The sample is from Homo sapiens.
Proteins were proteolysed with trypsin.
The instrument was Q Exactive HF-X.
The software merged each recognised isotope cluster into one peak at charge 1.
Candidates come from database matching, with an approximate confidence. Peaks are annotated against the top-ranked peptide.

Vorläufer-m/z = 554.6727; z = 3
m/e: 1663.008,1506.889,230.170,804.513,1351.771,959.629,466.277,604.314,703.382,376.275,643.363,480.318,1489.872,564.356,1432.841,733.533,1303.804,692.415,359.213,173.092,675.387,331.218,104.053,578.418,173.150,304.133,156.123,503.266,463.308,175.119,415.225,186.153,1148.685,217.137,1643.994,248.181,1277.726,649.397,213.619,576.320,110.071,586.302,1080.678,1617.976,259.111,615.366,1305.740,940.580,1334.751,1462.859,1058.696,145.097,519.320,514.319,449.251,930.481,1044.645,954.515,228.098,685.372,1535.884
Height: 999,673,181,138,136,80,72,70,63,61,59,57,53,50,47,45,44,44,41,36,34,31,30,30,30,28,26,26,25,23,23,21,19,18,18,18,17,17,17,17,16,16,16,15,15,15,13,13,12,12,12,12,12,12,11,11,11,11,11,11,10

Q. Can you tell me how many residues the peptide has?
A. It has 9 residues.

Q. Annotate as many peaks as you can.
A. 230.170: tag ion, 959.629: y4, 604.314: b4, 703.382: b5, 376.275: y1, 480.318: y4 2+, 733.533: y2, 1303.804: y8, 359.213: b1, 675.387: a5, 331.218: a1, 503.266: b3, 576.320: a4, 586.302: b4-H2O, 1058.696: y5, 685.372: b5-H2O

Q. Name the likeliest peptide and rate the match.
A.
* [TMT6plex]-EGSTVPEK[TMT6plex]K[TMT6plex] [0.99]

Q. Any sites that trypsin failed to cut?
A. 1, located after K8.

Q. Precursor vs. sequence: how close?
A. With a calculated m/z of 554.6729, the error comes to -0.3 ppm.

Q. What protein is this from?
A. Haptoglobin (HP, P00738), residues 314 to 322.

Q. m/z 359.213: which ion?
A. mz=359.213; ion=b1; description=the first residue (E), charge 1+